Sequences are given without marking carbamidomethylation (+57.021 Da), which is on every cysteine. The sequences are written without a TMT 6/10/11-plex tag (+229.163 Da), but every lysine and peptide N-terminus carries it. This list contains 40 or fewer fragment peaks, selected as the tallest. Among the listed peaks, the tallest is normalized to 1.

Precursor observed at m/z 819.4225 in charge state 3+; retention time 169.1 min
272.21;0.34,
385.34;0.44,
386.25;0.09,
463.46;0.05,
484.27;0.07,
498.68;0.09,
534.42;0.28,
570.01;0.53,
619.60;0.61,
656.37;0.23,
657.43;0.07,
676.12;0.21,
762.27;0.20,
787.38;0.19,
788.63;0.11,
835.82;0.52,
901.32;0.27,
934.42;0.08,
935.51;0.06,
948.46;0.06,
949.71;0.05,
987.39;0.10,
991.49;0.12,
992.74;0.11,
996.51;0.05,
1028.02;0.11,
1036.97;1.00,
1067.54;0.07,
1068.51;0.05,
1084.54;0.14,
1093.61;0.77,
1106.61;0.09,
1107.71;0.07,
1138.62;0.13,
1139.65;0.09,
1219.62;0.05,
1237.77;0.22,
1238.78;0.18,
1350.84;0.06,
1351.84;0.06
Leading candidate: YQQEFAAAVLDGFMN[Deamidated]GVLPR [95%]
PTMs: deamidation on N15 | Chemical formula: C109[13C]4H171N26[15N]O32S | Source protein: ornithine carbamoyltransferase (PAPYR_676, M4QW99) | Location: 148-167 | Measured neutral mass: 2455.246 Da
Ions assigned:
1036.97	b17²⁺
619.60	b9²⁺
570.01	b8²⁺
835.82	b13²⁺
385.34	y3
272.21	y2
534.42	b7²⁺
901.32	b14²⁺
656.37	y6
1237.77	b9
676.12	b10²⁺
762.27	b12²⁺
787.38	y7
1238.78	b9 isotope
1084.54	b18-H2O²⁺ or b18-NH3²⁺
1138.62	b8
991.49	y9
987.39	b16²⁺
1106.61	y10
1139.65	b8 isotope
386.25	y3 isotope
934.42	y8
1067.54	b7
1107.71	y10 isotope
657.43	y6 isotope
484.27	y4
1351.84	b10 isotope
1350.84	b10
935.51	y8 isotope
463.46	b5²⁺
1068.51	b7 isotope
996.51	b6

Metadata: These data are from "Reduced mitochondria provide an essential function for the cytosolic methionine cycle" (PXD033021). Sampled organism(s): Paratrimastix pyriformis. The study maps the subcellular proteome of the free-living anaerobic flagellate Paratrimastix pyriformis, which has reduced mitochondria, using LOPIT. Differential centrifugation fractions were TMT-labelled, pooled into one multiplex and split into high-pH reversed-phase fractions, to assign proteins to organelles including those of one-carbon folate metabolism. Conditions of this sample: material: cells; tmt channels: differential centrifugation subcellular fractions (LOPIT). Proteolysis: trypsin. MS2 spectra: CID, acquired on Orbitrap Fusion. Low-resolution MS/MS; allow 0.5 m/z on fragment masses.